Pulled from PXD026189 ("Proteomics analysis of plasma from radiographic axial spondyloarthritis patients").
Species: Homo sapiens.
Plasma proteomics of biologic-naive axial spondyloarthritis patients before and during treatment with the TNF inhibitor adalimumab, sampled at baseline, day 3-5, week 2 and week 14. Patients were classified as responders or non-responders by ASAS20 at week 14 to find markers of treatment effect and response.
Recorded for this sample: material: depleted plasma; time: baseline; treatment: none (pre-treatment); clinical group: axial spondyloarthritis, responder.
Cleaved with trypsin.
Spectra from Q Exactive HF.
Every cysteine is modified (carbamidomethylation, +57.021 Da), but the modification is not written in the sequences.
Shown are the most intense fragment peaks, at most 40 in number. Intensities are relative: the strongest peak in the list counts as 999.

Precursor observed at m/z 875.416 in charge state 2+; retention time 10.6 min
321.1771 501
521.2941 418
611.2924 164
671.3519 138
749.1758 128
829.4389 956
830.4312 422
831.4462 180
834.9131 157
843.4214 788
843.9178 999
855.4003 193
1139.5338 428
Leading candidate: VM[Oxidation]NHICSKQDSISSK
Conf.: low, 60%
Observed mass: 1748.817 Da
Identified fragments:
321.18  y3
521.29  y5
1139.53  y10
611.29  b5
843.42  precursor-CH4SO 2+
843.92  precursor-CH4SO 2+ isotope